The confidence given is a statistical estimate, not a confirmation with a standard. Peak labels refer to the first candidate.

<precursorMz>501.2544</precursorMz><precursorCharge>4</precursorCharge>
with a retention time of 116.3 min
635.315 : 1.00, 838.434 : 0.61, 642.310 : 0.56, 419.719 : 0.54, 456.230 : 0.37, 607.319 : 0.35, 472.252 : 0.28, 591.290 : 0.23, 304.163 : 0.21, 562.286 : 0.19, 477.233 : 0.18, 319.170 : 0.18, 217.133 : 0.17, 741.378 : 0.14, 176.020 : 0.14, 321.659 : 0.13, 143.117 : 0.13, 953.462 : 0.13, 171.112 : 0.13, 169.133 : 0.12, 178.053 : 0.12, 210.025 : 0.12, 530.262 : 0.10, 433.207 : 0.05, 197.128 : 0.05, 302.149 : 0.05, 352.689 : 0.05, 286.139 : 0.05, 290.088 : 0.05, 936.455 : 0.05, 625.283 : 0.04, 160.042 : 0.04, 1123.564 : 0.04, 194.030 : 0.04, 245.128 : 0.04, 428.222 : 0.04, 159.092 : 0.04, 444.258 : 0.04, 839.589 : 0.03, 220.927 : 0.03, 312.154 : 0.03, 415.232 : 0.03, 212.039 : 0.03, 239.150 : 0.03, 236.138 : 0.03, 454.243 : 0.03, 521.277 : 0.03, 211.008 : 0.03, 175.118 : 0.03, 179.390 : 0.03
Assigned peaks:
mz,ion
635.315,b5
838.434,y7
642.310,y5
419.719,y7²⁺
456.230,y4
607.319,a5
472.252,b4
562.286,y10²⁺
477.233,y8²⁺
319.170,y3
741.378,y6
321.659,y5²⁺
143.117,int GL-CO
953.462,y8
171.112,int GL
169.133,int PV-CO
530.262,int PFGLD
433.207,int FGLD
197.128,int PV
302.149,y3-NH3
286.139,int GLD
936.455,b8
625.283,y5-NH3
1123.564,y10
245.128,y2-NH3
159.092,imm(W)
444.258,a4
312.154,int DPV
415.232,int PFGL
239.150,b2-NH3
454.243,b4-H2O
175.118,y1
Ranked matches:
* VRDTYPFGLDPVWHGSR	99%
Monoisotopic mass: 2000.9857 Da; Precursor error: +1.4 ppm; Measured neutral mass: 2000.988 Da; Order taken from the database: V1-T4, P6-F7, G15-S16

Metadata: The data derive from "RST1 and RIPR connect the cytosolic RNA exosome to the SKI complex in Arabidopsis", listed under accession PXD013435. The biological source of the sample is Arabidopsis thaliana. Sample conditions: strain: Col-0; material: flower buds. Peptides were generated by digestion with trypsin. The data come from Q Exactive.